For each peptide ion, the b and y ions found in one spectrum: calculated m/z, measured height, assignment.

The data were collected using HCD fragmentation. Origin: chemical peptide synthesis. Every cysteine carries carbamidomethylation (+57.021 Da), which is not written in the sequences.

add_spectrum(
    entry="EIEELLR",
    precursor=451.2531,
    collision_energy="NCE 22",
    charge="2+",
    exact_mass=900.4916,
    mz=[175.1190,243.1339,288.2030,330.1898,372.1765,386.7318,401.2871,530.3297,659.3723,772.4564],
    rel_int=[43,18,63,15,4,4,62,71,100,1],
    annotation=["y1","b2","y2","y5²⁺","b3","y6²⁺","y3","y4","y5","y6"]
)

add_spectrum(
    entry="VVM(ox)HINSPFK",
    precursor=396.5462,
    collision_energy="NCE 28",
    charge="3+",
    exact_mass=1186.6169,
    mz=[147.1128,199.1441,242.1228,294.1812,346.1795,355.6863,391.2340,399.2024,421.7296,478.2660,483.2384,495.2473,544.7815,592.3090,596.3225,705.3930,797.3975,842.4519],
    rel_int=[42,13,2,11,4,1,31,3,75,20,8,100,76,47,2,52,5,66],
    annotation=["y1","b2","b4²⁺","y2","b3","b6²⁺","y3","b7²⁺","y7²⁺","y4","b4","y8²⁺","y9²⁺","y5","b5","y6","b7","y7"]
)

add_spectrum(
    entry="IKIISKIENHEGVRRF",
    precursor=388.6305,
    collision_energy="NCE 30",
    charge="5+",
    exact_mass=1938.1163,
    mz=[166.0863,242.1863,300.8315,317.6928,322.1874,338.8458,355.2704,381.8600,382.2141,419.5547,450.7436,462.2530,468.3544,491.2637,507.7650,528.9584,555.3865,566.6530,572.2863,628.8284,634.3784,692.8759,736.3918,792.9339],
    rel_int=[15,16,15,29,5,4,14,3,27,10,20,26,2,43,47,31,2,13,100,96,3,20,67,4],
    annotation=["y1","b2","y7³⁺","y5²⁺","y2","y8³⁺","b3","y9³⁺","y6²⁺","y10³⁺","y7²⁺","y11³⁺","b4","y12³⁺","y8²⁺","y13³⁺","b5","y14³⁺","y9²⁺","y10²⁺","y5","y11²⁺","y12²⁺","y13²⁺"]
)

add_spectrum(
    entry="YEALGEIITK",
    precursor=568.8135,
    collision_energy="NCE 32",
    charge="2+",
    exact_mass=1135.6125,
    mz=[147.1128,248.1605,293.1132,361.2445,364.1503,387.2420,474.3286,603.3712,660.3926,773.4767,844.5139,973.5565],
    rel_int=[6,21,100,22,43,2,13,4,50,25,77,14],
    annotation=["y1","y2","b2","y3","b3","y7²⁺","y4","y5","y6","y7","y8","y9"]
)

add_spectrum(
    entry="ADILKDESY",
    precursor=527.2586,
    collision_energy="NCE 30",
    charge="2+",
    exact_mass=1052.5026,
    mz=[182.0812,187.0713,269.1132,300.1554,413.2395,434.2266,513.1827,541.3344,641.2777,656.3614,754.3618,785.4039,867.4458,872.4360,982.4728],
    rel_int=[81,39,29,45,15,13,3,1,75,7,100,19,32,21,12],
    annotation=["y1","b2","y2","b3","b4","y7²⁺","y4","b5","y5","b6","y6","b7","y7","b8","y8"]
)

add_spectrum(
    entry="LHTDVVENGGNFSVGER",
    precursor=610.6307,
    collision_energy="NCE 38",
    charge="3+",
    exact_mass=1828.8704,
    mz=[175.1190,251.1503,304.1616,352.1979,361.1830,460.2514,467.2249,547.2834,566.2933,665.3617,694.3519,794.4043,808.3948,865.4163,922.4377,1022.4902,1036.4806,1165.5232],
    rel_int=[52,74,3,13,61,53,38,100,56,29,44,13,22,17,19,3,13,3],
    annotation=["y1","b2","y2","b3","y3","y4","b4","y5","b5","b6","y6","b7","y7","y8","y9","b10","y10","y11"]
)

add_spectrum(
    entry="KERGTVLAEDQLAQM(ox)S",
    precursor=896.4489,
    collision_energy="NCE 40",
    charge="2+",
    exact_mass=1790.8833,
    mz=[106.0499,253.0853,258.1448,381.1439,414.2459,428.2560,471.2674,492.7773,550.2908,572.3151,614.3200,671.3835,706.3806,784.4676,855.5047,984.5472,1099.5742,1227.6328,1340.7168,1411.7540],
    rel_int=[7,65,3,11,16,15,4,11,35,8,28,26,3,36,24,28,100,22,5,4],
    annotation=["y1","y2","b2","y3","b3","b8²⁺","b4","b9²⁺","b10²⁺","b5","b11²⁺","b6","b13²⁺","b7","b8","b9","b10","b11","b12","b13"]
)

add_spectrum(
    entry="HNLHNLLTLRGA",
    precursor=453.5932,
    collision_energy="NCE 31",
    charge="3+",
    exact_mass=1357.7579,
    mz=[251.6297,252.1091,259.1583,303.1775,308.6512,365.1932,416.2616,421.7352,497.7932,502.2521,517.3093,554.3353,611.3568,616.2950,630.3933,729.3791,743.4774,857.5203],
    rel_int=[21,8,1,3,100,42,11,2,4,16,66,1,3,10,53,4,15,8],
    annotation=["b4²⁺","b2","y5²⁺","y3","b5²⁺","b3","y4","b7²⁺","y9²⁺","b4","y5","y10²⁺","y11²⁺","b5","y6","b6","y7","y8"]
)

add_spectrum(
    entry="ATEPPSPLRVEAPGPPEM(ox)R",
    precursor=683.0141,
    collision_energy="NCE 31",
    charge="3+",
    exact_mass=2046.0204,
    mz=[173.0921,175.1190,302.1347,322.1544,323.1549,351.6656,400.1920,435.7105,548.2497,624.8328,645.3025,702.3239,732.8850,776.4011,799.3767,824.9274,870.4138,873.4538,937.9751,1177.6212,1248.6583],
    rel_int=[18,8,4,10,26,4,37,4,10,2,12,14,33,27,24,96,8,100,10,4,8],
    annotation=["b2","y1","b3","y2","y5²⁺","y6²⁺","y7²⁺","y8²⁺","y4","b12²⁺","y5","y6","y13²⁺","y14²⁺","y7","y15²⁺","y8","y16²⁺","y17²⁺","b11","b12"]
)

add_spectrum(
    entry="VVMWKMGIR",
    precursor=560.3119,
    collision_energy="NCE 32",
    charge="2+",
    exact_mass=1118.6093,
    mz=[175.1190,199.1441,288.2030,302.6836,330.1846,345.2245,395.7233,461.2435,476.2650,510.7777,516.2639,604.3599,775.3994,790.4393,921.4797,1020.5482],
    rel_int=[11,53,2,2,13,10,18,58,35,30,3,58,2,70,100,7],
    annotation=["y1","b2","y2","y5²⁺","b3","y3","y6²⁺","y7²⁺","y4","y8²⁺","b4","y5","b6","y6","y7","y8"]
)

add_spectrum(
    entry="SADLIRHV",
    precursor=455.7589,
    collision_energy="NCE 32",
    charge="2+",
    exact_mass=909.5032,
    mz=[118.0863,159.0764,255.1452,262.6688,274.1034,319.2108,376.7243,387.1874,397.2194,411.2463,412.2429,500.2715,524.3303,637.4144,656.3726,752.4413,793.4315,823.4785],
    rel_int=[4,45,16,1,53,14,17,6,4,30,20,1,59,45,15,100,7,9],
    annotation=["y1","b2","y2","y4²⁺","b3","y5²⁺","y6²⁺","b4","b7²⁺","y3","y7²⁺","b5","y4","y5","b6","y6","b7","y7"]
)

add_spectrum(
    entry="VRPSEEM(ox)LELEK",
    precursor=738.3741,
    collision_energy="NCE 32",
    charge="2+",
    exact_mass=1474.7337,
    mz=[147.1128,256.1768,276.1554,349.6770,389.2395,423.1947,440.2616,479.7368,518.2820,544.2581,569.3042,600.8001,610.7894,631.3661,665.3214,688.8400,698.3468,778.4015,845.3822,907.4441,958.4662,1087.5088,1123.5187,1200.5929,1220.5715,1329.6355],
    rel_int=[83,49,61,3,53,45,3,26,16,31,18,5,14,8,4,2,31,3,42,3,28,100,2,37,30,39],
    annotation=["y1","b2","y2","b6²⁺","y3","b7²⁺","b4","b8²⁺","y4","b9²⁺","b5","b10²⁺","y10²⁺","y5","b11²⁺","y11²⁺","b6","y6","b7","y7","b8","b9","y9","b10","y10","b11"]
)

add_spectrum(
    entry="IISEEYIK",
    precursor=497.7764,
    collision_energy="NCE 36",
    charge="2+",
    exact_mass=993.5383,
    mz=[147.1128,227.1754,260.1969,423.2602,552.3028,681.3454,768.3774,881.4615],
    rel_int=[25,17,35,30,20,8,100,25],
    annotation=["y1","b2","y2","y3","y4","y5","y6","y7"]
)